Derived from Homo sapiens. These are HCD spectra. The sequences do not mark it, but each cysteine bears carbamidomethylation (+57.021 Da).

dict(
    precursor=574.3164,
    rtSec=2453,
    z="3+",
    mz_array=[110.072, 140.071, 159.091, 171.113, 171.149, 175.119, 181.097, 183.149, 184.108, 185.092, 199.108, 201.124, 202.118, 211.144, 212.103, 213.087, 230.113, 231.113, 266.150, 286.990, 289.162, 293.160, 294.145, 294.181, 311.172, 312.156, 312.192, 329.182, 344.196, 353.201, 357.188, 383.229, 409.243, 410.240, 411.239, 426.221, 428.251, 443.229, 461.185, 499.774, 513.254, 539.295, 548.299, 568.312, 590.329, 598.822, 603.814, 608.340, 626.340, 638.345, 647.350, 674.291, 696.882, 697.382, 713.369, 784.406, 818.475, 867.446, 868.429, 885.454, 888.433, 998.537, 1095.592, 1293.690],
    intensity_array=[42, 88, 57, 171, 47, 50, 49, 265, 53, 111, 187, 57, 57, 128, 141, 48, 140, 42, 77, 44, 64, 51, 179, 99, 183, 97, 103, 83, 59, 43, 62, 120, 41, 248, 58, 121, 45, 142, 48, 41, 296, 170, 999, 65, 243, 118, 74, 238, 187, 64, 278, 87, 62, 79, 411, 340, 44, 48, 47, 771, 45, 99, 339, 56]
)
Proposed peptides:
#1 QTVVPTPITASLSHNR (prob. 99%)
Theoretical neutral mass: 1719.9268 Da
Share of listed intensity explained: 78%
Bond coverage: 13 of 15
From protein: tRNA-splicing endonuclease subunit Sen15 (TSEN15, Q8WW01)
Location: 103-118
Species: Homo sapiens
Observed mass: 1719.927 Da
Order not shown by the fragments: Q1-T2, S11-L12
Peaks accounted for:
ion	m/z
H immonium	110.072
PT-CO internal	171.113
y1	175.119
PT-H2O internal	181.097
PI-CO internal	183.149
PT internal	199.108
TV internal	201.124
a2	202.118
PI internal	211.144
b2-H2O	212.103
b2-NH3	213.087
b2	230.113
y2	289.162
TPI-H2O internal	294.181
b3-H2O	311.172
b3-NH3	312.156
TPI internal	312.192
b3	329.182
y6++	357.188
PITA internal	383.229
PTPI internal	409.243
b4-H2O	410.240
y3	426.221
b4	428.251
y8++	443.229
y9++	499.774
y4	513.254
y10-H2O++	539.295
y10++	548.299
p-H2O+++	568.312
y11++	598.822
b6-H2O	608.340
y12-H2O++	638.345
y12++	647.350
y13++	696.882
y13++ isotope	697.382
y6	713.369
y7	784.406
b8-H2O	818.475
y8-H2O	867.446
y8-NH3	868.429
y8	885.454
y9	998.537
y12	1293.690